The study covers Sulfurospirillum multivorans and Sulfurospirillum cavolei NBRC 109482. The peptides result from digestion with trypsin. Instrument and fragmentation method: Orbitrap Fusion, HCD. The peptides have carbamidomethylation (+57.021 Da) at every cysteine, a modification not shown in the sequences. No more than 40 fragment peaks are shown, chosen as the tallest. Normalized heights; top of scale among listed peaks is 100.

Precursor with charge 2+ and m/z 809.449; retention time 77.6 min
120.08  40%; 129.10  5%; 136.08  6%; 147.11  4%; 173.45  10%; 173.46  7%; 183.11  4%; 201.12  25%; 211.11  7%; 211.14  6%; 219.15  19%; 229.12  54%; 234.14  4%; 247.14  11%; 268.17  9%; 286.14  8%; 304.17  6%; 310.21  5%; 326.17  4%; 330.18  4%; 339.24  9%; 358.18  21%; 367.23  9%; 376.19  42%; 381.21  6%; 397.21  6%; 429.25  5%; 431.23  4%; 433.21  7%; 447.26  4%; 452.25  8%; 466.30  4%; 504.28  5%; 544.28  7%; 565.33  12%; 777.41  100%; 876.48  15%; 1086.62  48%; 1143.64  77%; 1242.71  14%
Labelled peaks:
* 147.11 = y1
* 234.14 = y2
* 381.21 = y3
* 452.25 = y4
* 565.33 = y5
* 777.41 = y7
* 876.48 = y8
* 1086.62 = y10
* 1143.64 = y11
* 1242.71 = y12
* 229.12 = b2
* 376.19 = b3
* 129.10 = y1-H2O
* 211.11 = b2-H2O
* 358.18 = b3-H2O
* 201.12 = a2
* 211.14 = int. PL
* 219.15 = int. VF-CO
* 247.14 = int. VF
* 268.17 = int. GPL
* 304.17 = int. FVG
* 310.21 = int. PLV
* 326.17 = int. PDI
* 367.23 = int. VGPL
* 397.21 = int. PDIA
* 544.28 = int. PDIAF
* 120.08 = imm F
Candidate: EVFVGPLVPDIAFSK 99%
Modified residues: none; Intensity explained: 88%; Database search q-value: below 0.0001; Protein: 4-hydroxythreonine-4-phosphate dehydrogenase (pdxA, A0AA86ALY5); Protein positions: 215-229; Observed mass: 1616.883 Da